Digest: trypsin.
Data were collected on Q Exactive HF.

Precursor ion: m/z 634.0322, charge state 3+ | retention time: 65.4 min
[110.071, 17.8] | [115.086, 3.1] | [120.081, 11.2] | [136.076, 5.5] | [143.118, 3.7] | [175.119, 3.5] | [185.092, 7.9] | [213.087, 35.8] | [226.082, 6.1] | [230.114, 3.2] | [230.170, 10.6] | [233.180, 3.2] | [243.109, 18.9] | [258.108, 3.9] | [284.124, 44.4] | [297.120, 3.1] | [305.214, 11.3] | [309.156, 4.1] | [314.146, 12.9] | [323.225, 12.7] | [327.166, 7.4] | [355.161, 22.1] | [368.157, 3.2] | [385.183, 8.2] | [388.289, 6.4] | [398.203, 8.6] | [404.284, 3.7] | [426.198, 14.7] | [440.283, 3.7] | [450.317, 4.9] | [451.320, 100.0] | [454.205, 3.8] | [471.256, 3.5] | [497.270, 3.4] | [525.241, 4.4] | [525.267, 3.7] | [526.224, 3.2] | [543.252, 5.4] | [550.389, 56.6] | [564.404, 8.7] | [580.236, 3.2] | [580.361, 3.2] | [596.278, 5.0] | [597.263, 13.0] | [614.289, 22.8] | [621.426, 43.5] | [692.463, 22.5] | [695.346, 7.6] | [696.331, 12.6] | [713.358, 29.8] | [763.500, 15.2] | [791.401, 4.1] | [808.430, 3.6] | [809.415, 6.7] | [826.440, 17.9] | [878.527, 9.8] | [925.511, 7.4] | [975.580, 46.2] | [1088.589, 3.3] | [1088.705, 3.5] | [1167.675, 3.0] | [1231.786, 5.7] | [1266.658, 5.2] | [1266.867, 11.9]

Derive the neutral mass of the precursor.
It is 1899.075 Da, since (m/z − 1.00728) × 3 gives that value.

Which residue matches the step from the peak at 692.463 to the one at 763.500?
The observed gap, 71.037, agrees with the residue mass of alanine (A), 71.037.

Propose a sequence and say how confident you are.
{"NQAASAAVLVPDAAAVK[+304.2071]": "very high, 99%"}

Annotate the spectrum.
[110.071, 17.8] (none) | [115.086, 3.1] (none) | [120.081, 11.2] (none) | [136.076, 5.5] (none) | [143.118, 3.7] (none) | [175.119, 3.5] (none) | [185.092, 7.9] (int PD-CO) | [213.087, 35.8] (int PD) | [226.082, 6.1] (b2-NH3) | [230.114, 3.2] (int AAS) | [230.170, 10.6] (none) | [233.180, 3.2] (none) | [243.109, 18.9] (b2) | [258.108, 3.9] (int DAA) | [284.124, 44.4] (int PDA) | [297.120, 3.1] (b3-NH3) | [305.214, 11.3] (cleaved tag) | [309.156, 4.1] (none) | [314.146, 12.9] (b3) | [323.225, 12.7] (none) | [327.166, 7.4] (none) | [355.161, 22.1] (int PDAA) | [368.157, 3.2] (b4-NH3) | [385.183, 8.2] (b4) | [388.289, 6.4] (none) | [398.203, 8.6] (none) | [404.284, 3.7] (none) | [426.198, 14.7] (int PDAAA) | [440.283, 3.7] (none) | [450.317, 4.9] (none) | [451.320, 100.0] (y1) | [454.205, 3.8] (b5-H2O) | [471.256, 3.5] (none) | [497.270, 3.4] (none) | [525.241, 4.4] (b6-H2O) | [525.267, 3.7] (int PDAAAV) | [526.224, 3.2] (b6-NH3) | [543.252, 5.4] (b6) | [550.389, 56.6] (y2) | [564.404, 8.7] (none) | [580.236, 3.2] (none) | [580.361, 3.2] (none) | [596.278, 5.0] (b7-H2O) | [597.263, 13.0] (b7-NH3) | [614.289, 22.8] (b7) | [621.426, 43.5] (y3) | [692.463, 22.5] (y4) | [695.346, 7.6] (b8-H2O) | [696.331, 12.6] (b8-NH3) | [713.358, 29.8] (b8) | [763.500, 15.2] (y5) | [791.401, 4.1] (none) | [808.430, 3.6] (b9-H2O) | [809.415, 6.7] (b9-NH3) | [826.440, 17.9] (b9) | [878.527, 9.8] (y6) | [925.511, 7.4] (b10) | [975.580, 46.2] (y7) | [1088.589, 3.3] (none) | [1088.705, 3.5] (none) | [1167.675, 3.0] (none) | [1231.786, 5.7] (none) | [1266.658, 5.2] (none) | [1266.867, 11.9] (none)